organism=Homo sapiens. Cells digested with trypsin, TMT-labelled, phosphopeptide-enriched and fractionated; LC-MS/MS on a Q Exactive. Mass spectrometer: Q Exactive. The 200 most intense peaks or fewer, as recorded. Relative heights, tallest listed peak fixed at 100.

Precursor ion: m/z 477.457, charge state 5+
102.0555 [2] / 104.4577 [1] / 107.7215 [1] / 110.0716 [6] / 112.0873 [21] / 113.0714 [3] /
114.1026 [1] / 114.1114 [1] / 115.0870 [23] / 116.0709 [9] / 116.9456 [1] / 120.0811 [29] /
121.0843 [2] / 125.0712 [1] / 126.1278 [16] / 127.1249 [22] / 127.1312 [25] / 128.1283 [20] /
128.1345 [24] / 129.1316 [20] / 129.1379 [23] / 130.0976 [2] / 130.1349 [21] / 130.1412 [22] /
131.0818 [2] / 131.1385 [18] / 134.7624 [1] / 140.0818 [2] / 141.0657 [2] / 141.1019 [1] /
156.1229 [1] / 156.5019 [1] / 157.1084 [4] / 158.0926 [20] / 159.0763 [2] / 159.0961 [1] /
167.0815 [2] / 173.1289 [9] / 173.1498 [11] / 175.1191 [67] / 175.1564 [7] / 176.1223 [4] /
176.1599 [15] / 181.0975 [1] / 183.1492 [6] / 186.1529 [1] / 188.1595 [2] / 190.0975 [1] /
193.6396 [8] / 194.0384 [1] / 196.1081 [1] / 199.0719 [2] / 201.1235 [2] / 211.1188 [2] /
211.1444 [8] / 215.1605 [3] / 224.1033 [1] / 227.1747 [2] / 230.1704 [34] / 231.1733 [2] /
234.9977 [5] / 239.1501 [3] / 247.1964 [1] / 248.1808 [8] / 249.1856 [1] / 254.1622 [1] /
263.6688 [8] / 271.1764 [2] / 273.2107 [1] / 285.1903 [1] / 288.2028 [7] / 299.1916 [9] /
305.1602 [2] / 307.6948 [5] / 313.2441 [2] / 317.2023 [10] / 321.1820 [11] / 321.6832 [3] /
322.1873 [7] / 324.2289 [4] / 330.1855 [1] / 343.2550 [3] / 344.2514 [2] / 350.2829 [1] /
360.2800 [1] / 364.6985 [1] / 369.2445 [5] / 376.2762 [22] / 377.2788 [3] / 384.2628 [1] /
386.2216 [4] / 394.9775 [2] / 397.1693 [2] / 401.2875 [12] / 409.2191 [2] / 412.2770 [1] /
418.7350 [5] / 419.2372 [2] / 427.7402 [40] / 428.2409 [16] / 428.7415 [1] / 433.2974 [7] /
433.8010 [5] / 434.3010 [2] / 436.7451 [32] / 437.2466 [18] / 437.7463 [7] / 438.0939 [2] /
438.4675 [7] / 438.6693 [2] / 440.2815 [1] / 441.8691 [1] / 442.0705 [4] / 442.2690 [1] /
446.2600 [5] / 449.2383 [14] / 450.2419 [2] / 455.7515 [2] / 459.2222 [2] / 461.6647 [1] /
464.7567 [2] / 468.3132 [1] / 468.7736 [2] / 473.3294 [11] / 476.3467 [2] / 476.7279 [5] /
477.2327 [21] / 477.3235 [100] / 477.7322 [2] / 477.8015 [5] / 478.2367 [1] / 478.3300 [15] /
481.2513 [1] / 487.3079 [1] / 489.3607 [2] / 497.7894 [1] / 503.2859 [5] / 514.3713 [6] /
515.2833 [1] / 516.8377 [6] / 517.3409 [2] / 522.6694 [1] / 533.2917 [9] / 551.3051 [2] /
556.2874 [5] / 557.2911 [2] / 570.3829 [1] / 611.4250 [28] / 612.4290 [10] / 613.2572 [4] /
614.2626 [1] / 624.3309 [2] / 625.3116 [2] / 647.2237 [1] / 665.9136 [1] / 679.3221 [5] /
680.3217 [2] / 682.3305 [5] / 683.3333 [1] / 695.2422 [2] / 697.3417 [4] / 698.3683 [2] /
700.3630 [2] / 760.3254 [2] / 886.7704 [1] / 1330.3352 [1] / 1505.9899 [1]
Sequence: (+229.16)-RAS(+79.97)DSLSARPS(+79.97)VRPLLLR
Match confidence: fairly high
PTMs: a TMT 6/10/11-plex tag on the N-terminus, phosphorylation on S3 and phosphorylation on S11 | Matched intensity: 41% | Backbone bonds with an ion: 7 of 17 | Taxon: Homo sapiens
Fragment assignments: R-NH3 immonium 112.0873; reporter 126.1278; reporter 127.1249; reporter 127.1312; reporter 128.1283; reporter 128.1345; reporter 129.1316; reporter 129.1379; reporter 130.1349; reporter 130.1412; reporter 131.1385; y_1-H2O+ 157.1084; y_1-NH3+ 158.0926; y_1-NH3+ iso1 159.0961; y_1+ 175.1191; y_1+ iso1 176.1223; b_1++ 193.6396; intact tag 230.1704; intact tag iso1 231.1733; b_3-H3PO4++ 263.6688; y_2-NH3+ 271.1764; y_2+ 288.2028; b_4-H3PO4++ 321.1820; b_4-H3PO4++ iso1 321.6832; int(PLL) 324.2289; b_5-H3PO4++ 364.6985; y_6++ 384.2628; y_3+ 401.2875; b_2-NH3+ 440.2815; b_7-H3PO4++ 464.7567; y_8-H3PO4++ 468.3132; y_4+ 514.3713; y_9-H3PO4++ 516.8377; y_9-H3PO4++ iso1 517.3409; y_5+ 611.4250; y_5+ iso1 612.4290